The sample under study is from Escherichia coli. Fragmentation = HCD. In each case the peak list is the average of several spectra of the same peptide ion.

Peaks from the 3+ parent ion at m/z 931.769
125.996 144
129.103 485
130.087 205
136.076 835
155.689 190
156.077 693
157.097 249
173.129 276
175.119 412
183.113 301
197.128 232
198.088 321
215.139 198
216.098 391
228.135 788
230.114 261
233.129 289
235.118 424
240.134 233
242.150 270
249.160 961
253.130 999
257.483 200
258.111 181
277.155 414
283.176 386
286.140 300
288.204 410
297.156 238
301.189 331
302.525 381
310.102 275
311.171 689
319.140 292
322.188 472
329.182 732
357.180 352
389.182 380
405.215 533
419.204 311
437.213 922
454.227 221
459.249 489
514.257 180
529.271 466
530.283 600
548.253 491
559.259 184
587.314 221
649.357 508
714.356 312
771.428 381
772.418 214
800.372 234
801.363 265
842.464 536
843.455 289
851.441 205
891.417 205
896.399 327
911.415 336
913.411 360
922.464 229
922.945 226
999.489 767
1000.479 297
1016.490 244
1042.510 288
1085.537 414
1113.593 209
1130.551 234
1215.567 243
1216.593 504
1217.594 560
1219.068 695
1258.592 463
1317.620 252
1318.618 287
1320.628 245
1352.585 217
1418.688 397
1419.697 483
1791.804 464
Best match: AGVEPYQEKPGEEYMNEAQLAHFR - firm, 99%
PTMs: none
Calculated monoisotopic mass: 2792.2864 Da
Backbone bonds with an ion: 11 of 23
Order not shown by the fragments: A1-V3, Y6-K9, P10-Y14, M15-E17, Q19-L20
Ions assigned: 136.076 immonium Y, 228.135 b3, 329.182 a4, 1219.068 y20 2+, 530.283 y4, 1217.594 y10 iso1, 842.464 y7, 1216.593 y10, 459.249 y3, 322.188 y2, 1791.804 y15, 175.119 y1, 283.176 int KPG, 771.428 y6, 389.182 int PYQ, 357.180 b4, 286.140 int GVE, 843.455 y7 iso1, 454.227 b5